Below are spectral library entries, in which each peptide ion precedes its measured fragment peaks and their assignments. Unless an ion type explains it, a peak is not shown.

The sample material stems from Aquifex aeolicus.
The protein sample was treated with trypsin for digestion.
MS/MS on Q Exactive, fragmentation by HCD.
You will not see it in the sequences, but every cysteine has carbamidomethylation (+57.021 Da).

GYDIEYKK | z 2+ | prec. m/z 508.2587
193.098 100 a2
201.124 13 int. DI-28
215.139 13 int. IE-28
221.092 20 b2
229.119 5 int. DI
243.134 9 int. IE
275.207 12 y2
279.098 5 int. YD
292.165 12 int. YK
336.119 21 b3
358.161 13 int. DIE
398.213 4 y6^2
403.197 3 int. EYK-18
421.205 4 int. EYK
438.272 15 y3
479.748 7 y7^2
549.301 5 y4-18
567.315 20 y4
680.399 20 y5
795.425 58 y6
Certainty: 99%

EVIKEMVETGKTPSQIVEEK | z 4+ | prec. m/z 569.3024
199.109 18 int. TP
201.123 86 a2
211.107 23 b2-18
229.117 21 b2
258.145 41 y2-18
276.155 24 y2
287.171 29 int. TGK
387.185 32 y3-18
388.217 29 int. TGKT
405.200 34 y3
488.255 28 int. KEMV
504.267 84 y4
581.331 74 b5-18
599.334 31 b5
617.348 36 y5
658.863 28 y12^2
712.375 99 b6-18
714.375 61 y13-18^2
723.381 29 y13^2
730.371 37 b6
832.458 24 y7
912.467 21 y8-17
929.496 100 y8
940.477 32 b8-18
1030.545 43 y9
Certainty: 99%

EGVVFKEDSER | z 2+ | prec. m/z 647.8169
175.118 14 y1
187.071 32 b2
268.130 13 b3-18
286.139 43 b3
385.210 12 b4
391.194 13 y3
505.255 26 y8^2
506.218 15 y4
583.292 18 y10^2
635.262 33 y5
638.810 50 prec-18^2
763.355 52 y6
910.426 100 y7
1009.496 32 y8
Certainty: 99%